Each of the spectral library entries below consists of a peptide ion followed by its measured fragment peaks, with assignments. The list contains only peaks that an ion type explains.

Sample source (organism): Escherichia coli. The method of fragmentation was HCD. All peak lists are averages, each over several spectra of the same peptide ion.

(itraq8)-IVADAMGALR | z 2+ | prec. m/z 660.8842
[104.054,24] Imm-M
[158.094,21] y1-NH3
[175.121,100] y1
[271.180,17] y2-NH3
[305.212,40] tag ion
[390.302,17] a1
[418.297,77] b1
[517.368,17] b2
[547.308,17] y5
[618.345,85] y6
[703.433,16] b4
[733.373,16] y7
[804.411,37] y8
[903.481,75] y9
Conf.: secure, 99%

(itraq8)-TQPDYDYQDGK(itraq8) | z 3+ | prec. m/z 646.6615
[101.072,12] Imm-Q
[136.076,100] Imm-Y
[185.093,5] int PD-CO
[213.088,22] int PD
[251.104,13] int DY-CO
[279.099,5] int DY
[305.211,14] tag ion
[406.259,13] b1
[451.318,12] y1
[491.180,17] int PDYD
[506.324,6] a2
[508.340,27] y2
[516.307,12] b2-H2O
[534.319,39] b2
[623.367,23] y3
[734.400,8] y4-NH3
[746.399,13] b4
[751.426,6] y4
[1024.492,20] b6
Conf.: secure, 99%

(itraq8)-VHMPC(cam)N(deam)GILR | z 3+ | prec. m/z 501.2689
[104.054,14] Imm-M
[110.072,100] Imm-H
[158.093,4] y1-NH3
[175.120,19] y1
[230.097,5] int PC(cam)-CO
[258.092,4] int PC(cam)
[271.174,25] b2++
[305.211,11] tag ion
[376.286,6] a1
[404.280,58] b1
[415.715,5] y7++
[458.312,24] y4
[513.346,6] a2
[541.341,13] b2
[573.339,15] y5
[733.370,11] y6
[830.424,15] y7
Conf.: secure, 99%

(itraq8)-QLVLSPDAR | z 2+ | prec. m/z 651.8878
[158.094,10] y1-NH3
[175.120,37] y1
[246.157,100] y2
[305.211,19] tag ion
[433.270,32] b1
[441.211,9] y4-NH3
[546.354,13] b2
[645.425,11] b3
[757.423,11] y7
[870.508,12] y8
Conf.: secure, 99%

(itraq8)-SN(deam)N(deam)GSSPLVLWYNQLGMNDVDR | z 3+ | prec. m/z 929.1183
[101.072,24] Imm-Q
[104.054,16] Imm-M
[136.077,53] Imm-Y
[159.093,100] Imm-W
[175.121,58] y1
[183.151,35] int PL-CO
[211.145,21] int PL
[305.211,28] tag ion
[389.217,17] y3
[507.271,19] b2
[622.298,25] b3
[806.351,38] y7
[835.376,22] b6-H2O
[853.385,26] b6
[919.432,19] y8
[1063.526,43] b8
[1161.529,18] y10
[1162.583,33] b9
[1275.680,24] b10
[1324.617,21] y11
Conf.: secure, 99%